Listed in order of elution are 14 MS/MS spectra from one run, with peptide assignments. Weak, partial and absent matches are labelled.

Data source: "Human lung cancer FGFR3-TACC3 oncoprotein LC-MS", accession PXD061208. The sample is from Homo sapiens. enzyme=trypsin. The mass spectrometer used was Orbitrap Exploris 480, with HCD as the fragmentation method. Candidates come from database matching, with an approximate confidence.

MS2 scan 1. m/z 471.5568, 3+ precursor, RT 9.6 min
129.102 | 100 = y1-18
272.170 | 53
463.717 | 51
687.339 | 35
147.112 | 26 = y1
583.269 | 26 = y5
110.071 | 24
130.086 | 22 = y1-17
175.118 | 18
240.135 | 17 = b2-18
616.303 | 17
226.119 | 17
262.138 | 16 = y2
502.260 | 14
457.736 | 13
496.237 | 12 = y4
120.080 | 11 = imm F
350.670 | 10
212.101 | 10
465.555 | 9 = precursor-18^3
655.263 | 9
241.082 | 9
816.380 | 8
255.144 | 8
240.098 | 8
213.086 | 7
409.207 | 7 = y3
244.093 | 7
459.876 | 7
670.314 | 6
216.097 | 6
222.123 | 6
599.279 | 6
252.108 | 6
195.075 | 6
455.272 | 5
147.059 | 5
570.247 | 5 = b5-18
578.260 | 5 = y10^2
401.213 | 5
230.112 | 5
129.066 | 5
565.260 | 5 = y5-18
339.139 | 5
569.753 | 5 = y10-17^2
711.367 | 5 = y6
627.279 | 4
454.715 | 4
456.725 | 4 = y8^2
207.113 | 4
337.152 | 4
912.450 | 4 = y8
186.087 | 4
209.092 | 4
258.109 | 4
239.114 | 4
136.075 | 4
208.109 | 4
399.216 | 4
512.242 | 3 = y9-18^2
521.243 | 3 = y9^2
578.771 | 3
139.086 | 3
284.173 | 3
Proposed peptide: EKNESNKSSFDK (prob. 99%)
Chemical formula: C58H93N17O24; Species: Homo sapiens; Precursor neutral mass: 1411.649 Da

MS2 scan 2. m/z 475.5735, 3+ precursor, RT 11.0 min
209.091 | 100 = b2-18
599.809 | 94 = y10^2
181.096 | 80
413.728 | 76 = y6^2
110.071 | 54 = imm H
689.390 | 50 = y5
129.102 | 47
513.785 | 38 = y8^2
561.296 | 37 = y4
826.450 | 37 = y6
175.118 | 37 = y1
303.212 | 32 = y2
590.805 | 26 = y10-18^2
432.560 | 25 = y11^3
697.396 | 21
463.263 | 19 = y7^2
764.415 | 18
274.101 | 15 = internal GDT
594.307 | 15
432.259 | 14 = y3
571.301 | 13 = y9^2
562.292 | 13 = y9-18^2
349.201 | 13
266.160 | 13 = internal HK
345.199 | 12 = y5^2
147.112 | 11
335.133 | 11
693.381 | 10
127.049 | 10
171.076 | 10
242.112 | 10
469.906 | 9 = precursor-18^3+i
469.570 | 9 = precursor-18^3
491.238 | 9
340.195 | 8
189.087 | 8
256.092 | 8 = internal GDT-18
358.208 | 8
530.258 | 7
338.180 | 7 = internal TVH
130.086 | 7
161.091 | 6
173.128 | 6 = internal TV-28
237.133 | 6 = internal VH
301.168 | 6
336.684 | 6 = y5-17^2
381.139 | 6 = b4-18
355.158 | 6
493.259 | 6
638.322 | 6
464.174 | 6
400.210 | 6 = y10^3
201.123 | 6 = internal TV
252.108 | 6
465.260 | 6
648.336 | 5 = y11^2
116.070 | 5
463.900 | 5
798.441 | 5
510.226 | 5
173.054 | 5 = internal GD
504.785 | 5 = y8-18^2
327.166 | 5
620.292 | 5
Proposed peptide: EPGDTVHKEEKR (prob. 99%)
Chemical formula: C59H97N19O22; Species: Homo sapiens; Precursor neutral mass: 1423.699 Da

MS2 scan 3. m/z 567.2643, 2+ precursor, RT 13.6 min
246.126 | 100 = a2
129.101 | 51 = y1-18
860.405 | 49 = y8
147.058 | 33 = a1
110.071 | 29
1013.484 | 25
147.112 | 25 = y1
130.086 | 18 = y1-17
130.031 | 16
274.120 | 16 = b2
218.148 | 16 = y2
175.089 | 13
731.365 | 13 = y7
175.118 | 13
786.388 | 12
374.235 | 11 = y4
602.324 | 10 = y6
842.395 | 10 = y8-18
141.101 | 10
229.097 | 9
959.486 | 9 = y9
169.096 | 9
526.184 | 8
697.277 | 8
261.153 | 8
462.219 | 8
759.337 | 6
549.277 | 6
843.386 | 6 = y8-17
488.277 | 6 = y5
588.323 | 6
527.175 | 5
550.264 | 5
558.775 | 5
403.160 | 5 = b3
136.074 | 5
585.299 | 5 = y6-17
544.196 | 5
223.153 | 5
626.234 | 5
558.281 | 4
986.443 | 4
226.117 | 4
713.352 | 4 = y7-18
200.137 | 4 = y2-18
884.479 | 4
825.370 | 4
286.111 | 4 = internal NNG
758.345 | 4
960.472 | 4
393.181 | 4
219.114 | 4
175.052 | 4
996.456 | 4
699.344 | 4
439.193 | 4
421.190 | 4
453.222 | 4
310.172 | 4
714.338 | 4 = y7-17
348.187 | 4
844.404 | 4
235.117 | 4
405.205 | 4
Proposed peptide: C[+71.0371]VEENNGVAK (prob. 90%)
Species: Homo sapiens; Precursor neutral mass: 1132.514 Da

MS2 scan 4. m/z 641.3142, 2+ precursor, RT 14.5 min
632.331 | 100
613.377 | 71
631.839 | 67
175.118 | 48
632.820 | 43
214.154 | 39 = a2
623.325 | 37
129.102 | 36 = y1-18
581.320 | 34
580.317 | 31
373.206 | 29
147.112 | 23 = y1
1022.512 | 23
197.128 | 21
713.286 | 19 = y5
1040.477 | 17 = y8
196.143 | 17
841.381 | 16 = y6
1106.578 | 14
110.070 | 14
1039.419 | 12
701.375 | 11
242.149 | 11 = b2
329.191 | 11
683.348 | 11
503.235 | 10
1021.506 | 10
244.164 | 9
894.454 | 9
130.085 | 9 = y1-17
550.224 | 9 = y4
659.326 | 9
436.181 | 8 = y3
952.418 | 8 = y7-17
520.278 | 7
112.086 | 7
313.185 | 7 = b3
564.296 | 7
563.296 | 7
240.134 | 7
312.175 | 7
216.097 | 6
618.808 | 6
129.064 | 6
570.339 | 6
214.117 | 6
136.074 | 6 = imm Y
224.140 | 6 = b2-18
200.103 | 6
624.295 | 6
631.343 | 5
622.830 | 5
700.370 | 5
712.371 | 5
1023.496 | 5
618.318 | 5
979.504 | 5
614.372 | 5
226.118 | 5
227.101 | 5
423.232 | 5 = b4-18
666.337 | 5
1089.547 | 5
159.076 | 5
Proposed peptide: QLAQKYNC[+71.0371]DK (prob. 90%)
Species: Homo sapiens; Precursor neutral mass: 1280.614 Da

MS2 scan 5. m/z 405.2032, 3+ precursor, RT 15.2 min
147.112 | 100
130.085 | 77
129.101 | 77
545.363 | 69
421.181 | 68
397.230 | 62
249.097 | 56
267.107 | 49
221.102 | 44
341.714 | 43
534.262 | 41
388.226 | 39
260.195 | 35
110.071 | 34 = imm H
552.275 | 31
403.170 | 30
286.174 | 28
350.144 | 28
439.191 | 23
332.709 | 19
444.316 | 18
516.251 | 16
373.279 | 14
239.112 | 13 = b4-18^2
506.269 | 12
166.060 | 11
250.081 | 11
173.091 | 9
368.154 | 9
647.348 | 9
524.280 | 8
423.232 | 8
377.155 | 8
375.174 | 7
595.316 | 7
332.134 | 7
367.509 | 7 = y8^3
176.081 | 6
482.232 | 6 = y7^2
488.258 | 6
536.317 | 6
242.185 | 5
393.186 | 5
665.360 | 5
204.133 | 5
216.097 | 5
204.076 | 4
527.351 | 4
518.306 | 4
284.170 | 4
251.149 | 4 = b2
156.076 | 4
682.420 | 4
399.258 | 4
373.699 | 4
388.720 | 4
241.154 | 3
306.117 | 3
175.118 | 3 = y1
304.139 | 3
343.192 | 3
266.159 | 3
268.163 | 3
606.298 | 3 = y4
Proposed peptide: LHEDLC[+71.0371]EKR (prob. 40%); or other (prob. 60%)
Precursor neutral mass: 1212.588 Da

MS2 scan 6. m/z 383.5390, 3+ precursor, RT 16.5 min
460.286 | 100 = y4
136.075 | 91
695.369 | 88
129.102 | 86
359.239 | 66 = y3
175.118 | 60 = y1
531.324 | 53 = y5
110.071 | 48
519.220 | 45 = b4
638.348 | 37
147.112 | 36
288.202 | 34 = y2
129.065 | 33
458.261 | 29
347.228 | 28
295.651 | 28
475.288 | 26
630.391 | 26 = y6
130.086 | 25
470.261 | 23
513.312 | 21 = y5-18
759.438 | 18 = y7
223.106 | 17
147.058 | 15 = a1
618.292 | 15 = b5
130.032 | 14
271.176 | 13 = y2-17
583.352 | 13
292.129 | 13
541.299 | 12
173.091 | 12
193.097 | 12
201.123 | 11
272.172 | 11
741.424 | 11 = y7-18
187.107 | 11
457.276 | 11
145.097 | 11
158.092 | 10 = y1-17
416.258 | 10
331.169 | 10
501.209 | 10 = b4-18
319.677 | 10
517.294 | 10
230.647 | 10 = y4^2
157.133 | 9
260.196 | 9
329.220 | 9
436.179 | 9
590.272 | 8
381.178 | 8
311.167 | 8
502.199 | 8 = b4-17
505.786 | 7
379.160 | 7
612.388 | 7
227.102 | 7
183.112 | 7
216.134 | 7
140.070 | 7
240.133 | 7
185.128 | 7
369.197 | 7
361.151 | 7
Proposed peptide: C[+71.0371]SKEVATAIR (prob. 90%)
Species: Homo sapiens; Precursor neutral mass: 1147.595 Da
Probable second peptide in the scan: AGYQSLK (2+, m/z 383.71): b2 129.065, y1 147.112, y2 260.196, b3 292.129, y3 347.228, y4 475.288, y5 638.348, y6 695.369

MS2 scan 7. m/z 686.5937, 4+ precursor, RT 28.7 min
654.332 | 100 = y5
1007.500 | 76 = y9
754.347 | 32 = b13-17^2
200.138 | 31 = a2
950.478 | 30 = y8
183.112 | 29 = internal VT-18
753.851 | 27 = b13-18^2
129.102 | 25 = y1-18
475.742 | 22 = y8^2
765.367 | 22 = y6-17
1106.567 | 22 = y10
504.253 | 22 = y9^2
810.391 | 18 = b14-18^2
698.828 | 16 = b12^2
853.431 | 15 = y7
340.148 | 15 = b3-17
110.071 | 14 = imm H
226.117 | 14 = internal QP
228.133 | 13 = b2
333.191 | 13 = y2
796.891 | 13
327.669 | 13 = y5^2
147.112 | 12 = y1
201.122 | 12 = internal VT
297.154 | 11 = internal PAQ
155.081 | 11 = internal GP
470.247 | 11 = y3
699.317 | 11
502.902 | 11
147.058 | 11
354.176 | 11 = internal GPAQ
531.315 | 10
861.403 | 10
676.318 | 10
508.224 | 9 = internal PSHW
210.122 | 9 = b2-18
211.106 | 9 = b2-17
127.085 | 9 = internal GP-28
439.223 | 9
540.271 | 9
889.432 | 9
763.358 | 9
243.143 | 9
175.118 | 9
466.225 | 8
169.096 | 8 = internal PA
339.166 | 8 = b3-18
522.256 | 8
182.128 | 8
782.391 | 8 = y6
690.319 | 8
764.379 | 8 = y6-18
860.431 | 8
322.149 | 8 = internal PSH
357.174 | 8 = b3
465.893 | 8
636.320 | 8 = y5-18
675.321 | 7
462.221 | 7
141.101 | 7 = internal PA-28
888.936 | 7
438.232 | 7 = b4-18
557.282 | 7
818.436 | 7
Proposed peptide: QVEVTVHKGDEC[+71.0371]QLVGPAQPSHWK (prob. 90%)
Species: Homo sapiens; Precursor neutral mass: 2742.346 Da

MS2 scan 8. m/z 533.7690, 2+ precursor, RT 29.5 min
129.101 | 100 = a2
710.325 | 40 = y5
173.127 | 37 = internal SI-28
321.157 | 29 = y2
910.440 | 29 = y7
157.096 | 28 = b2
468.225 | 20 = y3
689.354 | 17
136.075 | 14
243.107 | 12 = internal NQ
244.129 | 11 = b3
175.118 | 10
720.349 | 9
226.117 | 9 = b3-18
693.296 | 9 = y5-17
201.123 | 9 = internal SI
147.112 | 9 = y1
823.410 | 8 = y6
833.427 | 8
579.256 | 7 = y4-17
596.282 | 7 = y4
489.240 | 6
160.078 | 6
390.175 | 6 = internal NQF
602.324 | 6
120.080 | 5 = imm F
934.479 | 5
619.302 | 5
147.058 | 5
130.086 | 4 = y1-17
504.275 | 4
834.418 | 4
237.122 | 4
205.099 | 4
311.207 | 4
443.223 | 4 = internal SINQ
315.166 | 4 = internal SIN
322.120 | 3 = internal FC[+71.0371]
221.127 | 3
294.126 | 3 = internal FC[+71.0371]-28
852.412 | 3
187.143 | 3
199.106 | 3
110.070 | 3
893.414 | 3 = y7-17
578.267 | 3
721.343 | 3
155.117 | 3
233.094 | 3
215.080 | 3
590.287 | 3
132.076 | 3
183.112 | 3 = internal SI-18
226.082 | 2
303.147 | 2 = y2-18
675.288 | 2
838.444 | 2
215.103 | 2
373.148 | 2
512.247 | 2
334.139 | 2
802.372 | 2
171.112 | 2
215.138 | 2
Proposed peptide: GVSINQFC[+71.0371]K (prob. 90%)
Species: Homo sapiens; Precursor neutral mass: 1065.523 Da

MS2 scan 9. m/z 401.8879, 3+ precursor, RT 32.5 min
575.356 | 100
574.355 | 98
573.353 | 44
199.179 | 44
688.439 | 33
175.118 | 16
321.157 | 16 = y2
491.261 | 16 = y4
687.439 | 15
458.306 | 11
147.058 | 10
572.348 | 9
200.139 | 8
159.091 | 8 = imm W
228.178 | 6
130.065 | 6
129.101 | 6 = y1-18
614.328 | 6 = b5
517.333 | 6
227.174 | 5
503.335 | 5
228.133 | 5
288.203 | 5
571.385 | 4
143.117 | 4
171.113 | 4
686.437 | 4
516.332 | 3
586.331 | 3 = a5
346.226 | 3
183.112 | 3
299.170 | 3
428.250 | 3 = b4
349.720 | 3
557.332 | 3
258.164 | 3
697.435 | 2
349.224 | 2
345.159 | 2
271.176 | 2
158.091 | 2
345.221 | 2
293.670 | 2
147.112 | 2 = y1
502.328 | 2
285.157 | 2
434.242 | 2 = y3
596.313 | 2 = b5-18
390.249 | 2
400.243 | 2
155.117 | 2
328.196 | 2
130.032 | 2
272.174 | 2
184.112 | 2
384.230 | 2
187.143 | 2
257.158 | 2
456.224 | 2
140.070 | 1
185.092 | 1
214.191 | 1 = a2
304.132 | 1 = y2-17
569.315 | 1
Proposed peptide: KLGEWVGLC[+71.0371]K (prob. 90%)
Species: Homo sapiens; Precursor neutral mass: 1202.642 Da

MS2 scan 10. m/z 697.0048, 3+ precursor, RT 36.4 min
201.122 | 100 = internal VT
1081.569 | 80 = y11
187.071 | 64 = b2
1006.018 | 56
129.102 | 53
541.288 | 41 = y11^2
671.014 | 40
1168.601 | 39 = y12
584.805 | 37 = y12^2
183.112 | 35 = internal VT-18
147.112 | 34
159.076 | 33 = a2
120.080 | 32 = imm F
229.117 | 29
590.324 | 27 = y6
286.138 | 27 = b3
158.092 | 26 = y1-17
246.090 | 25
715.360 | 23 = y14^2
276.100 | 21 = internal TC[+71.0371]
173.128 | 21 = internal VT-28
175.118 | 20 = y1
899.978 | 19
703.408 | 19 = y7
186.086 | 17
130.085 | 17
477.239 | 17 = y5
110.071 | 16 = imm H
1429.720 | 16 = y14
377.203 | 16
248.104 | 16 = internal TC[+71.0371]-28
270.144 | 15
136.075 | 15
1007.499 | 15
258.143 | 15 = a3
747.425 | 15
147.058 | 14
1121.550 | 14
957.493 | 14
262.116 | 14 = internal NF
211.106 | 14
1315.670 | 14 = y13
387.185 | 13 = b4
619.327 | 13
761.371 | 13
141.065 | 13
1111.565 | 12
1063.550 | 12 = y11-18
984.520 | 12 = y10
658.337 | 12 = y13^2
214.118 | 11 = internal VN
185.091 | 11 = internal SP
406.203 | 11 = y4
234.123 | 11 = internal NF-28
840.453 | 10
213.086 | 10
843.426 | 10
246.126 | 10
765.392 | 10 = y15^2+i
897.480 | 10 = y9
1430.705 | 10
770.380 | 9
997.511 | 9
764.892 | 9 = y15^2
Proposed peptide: DAVTC[+71.0371]VNFSPSGHLLASGSR (prob. 90%)
Species: Homo sapiens; Precursor neutral mass: 2087.993 Da

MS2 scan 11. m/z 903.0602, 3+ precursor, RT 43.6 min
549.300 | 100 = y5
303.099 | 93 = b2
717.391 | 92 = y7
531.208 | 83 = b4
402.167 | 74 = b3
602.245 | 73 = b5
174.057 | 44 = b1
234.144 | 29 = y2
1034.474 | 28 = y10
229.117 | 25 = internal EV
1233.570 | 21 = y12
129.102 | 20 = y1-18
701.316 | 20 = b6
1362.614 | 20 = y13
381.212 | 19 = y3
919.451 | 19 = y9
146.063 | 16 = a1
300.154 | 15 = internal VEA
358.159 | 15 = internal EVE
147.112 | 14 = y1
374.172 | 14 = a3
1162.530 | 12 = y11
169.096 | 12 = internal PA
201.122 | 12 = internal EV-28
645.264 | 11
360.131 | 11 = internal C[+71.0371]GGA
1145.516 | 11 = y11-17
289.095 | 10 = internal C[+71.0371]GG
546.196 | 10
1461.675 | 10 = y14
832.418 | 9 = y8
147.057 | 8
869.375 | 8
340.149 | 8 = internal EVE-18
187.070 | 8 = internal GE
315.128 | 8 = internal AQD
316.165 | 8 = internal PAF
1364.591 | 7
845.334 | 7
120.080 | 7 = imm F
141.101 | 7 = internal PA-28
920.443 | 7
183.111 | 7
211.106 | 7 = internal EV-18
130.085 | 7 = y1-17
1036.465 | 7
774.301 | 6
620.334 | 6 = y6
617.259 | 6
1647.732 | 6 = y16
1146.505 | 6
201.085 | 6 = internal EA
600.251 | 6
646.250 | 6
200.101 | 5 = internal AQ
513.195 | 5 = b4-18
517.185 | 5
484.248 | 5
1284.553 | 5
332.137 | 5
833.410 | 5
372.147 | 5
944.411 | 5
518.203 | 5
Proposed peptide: [+42.0106]-MEVEAVC[+71.0371]GGAGEVEAQDSDPAPAFSK (prob. 90%)
Species: Homo sapiens; Precursor neutral mass: 2706.159 Da

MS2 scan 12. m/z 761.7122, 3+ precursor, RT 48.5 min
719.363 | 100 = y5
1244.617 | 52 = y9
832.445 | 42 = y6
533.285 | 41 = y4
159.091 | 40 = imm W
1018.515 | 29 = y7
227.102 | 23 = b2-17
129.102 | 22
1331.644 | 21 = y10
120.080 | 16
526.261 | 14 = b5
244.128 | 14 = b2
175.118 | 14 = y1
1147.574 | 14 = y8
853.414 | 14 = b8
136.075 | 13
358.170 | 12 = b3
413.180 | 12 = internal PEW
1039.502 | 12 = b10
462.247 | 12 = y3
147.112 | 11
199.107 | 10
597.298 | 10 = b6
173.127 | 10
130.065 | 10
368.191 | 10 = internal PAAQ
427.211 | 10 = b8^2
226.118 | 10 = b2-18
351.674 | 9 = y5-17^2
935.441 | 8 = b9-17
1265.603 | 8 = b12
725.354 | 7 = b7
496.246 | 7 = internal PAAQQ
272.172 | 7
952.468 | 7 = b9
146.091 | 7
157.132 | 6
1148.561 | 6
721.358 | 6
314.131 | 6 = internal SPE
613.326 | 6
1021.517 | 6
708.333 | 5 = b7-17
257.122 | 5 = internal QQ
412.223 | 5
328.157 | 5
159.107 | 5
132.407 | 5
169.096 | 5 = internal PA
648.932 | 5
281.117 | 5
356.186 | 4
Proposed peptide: DKNPAAQQVSPEWIWAC[+71.0371]IR (prob. 90%)
Species: Homo sapiens; Precursor neutral mass: 2282.115 Da

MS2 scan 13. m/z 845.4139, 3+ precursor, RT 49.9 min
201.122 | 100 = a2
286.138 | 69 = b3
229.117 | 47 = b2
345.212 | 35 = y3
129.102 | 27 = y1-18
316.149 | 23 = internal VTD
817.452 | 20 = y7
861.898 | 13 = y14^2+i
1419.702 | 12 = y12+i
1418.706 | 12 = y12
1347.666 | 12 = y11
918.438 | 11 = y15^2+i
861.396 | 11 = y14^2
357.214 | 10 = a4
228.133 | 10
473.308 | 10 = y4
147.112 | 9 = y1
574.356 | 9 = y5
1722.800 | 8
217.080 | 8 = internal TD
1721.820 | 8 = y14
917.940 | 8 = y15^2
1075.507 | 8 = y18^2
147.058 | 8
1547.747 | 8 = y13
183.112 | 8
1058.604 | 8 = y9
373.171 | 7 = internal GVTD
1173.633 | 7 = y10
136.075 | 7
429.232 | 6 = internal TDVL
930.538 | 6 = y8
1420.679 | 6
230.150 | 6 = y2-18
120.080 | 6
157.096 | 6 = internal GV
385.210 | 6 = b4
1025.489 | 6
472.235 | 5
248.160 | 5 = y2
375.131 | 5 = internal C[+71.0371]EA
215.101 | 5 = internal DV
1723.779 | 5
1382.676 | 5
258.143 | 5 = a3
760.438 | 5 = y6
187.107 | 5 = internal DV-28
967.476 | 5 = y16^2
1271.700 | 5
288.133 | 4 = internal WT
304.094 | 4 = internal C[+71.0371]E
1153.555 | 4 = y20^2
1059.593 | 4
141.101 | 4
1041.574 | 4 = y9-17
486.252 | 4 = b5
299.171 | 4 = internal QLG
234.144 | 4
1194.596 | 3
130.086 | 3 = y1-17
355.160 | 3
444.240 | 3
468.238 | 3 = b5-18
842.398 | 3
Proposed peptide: DLGVTDVLC[+71.0371]EAC[+71.0371]DQLGWTKPTK (prob. 90%)
Species: Homo sapiens; Precursor neutral mass: 2533.220 Da

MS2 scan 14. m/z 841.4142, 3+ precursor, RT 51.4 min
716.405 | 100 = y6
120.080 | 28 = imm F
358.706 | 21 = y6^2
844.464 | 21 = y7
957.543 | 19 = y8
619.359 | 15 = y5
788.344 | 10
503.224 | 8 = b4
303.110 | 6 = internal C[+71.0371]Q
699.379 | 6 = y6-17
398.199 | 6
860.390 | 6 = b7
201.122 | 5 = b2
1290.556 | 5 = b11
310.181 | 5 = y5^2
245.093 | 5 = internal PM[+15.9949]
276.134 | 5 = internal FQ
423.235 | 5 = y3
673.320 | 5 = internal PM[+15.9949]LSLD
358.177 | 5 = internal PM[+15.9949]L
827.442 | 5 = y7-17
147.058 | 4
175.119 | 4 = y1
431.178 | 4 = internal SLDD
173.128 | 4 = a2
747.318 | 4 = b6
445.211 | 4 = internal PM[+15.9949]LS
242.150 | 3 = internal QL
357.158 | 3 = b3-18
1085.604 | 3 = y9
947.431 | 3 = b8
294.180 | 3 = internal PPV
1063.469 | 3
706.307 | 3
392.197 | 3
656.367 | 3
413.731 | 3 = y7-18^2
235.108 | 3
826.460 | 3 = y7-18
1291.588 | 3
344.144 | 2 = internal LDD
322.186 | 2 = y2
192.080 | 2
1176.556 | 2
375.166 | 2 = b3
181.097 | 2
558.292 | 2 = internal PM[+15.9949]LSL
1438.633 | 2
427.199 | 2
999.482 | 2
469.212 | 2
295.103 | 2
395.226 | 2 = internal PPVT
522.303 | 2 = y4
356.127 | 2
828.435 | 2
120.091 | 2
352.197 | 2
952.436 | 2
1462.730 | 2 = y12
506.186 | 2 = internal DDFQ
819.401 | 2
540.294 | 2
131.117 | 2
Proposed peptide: LSC[+71.0371]QPM[+15.9949]LSLDDFQLQPPVTFR (prob. 90%)
Species: Homo sapiens; Precursor neutral mass: 2521.221 Da